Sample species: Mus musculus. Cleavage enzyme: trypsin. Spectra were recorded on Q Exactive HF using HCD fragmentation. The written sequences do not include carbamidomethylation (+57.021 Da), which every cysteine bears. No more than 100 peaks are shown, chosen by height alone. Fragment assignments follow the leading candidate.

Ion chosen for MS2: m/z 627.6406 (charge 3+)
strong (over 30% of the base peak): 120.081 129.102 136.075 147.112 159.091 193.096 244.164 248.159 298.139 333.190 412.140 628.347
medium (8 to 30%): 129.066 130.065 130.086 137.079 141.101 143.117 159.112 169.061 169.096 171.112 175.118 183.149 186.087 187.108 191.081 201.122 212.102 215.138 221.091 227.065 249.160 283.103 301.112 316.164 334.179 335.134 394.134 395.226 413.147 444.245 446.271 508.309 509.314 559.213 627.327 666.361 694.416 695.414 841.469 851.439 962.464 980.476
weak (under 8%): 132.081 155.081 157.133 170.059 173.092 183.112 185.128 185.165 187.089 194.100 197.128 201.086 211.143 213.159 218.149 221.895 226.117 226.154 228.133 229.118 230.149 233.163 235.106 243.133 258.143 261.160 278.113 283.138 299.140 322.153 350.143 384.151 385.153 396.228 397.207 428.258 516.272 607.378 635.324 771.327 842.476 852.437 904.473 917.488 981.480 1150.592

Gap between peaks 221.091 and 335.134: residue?
The spacing comes out at 114.043. That corresponds to asparagine (N), residue mass 114.043.

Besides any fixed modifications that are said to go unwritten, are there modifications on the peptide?
No, there is none to report.

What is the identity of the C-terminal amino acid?
Lysine, i.e. K.

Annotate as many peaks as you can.
- y1, 147.112
- y2, 333.190
- y3, 446.271
- y5, 666.361
- y7, 851.439
- y8, 980.476
- y10, 1150.592
- b2, 221.091
- b3, 335.134
- y1-H2O, 129.102
- y1-NH3, 130.086
- y2-NH3, 316.164
- y8-H2O, 962.464
- b8-NH3, 771.327
- a2, 193.096
- internal NPA, 283.138
- internal PAE, 298.139
- internal PAEV, 397.207
- immonium Y, 136.075
- immonium W, 159.091
- immonium Y 13C, 137.079
- a2 13C, 194.100
- internal PAE 13C, 299.140
- y7 13C, 852.437
- y8 13C, 981.480

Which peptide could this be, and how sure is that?
GYNPAEVGLEGQGYLWK (0.99)

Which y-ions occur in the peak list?
y1, y2, y3, y5, y7, y8 and y10.

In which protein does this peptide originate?
Translation initiation factor eIF2B subunit epsilon (Eif2b5, Q8CHW4), residues 478 to 494.

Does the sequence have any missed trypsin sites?
It has none.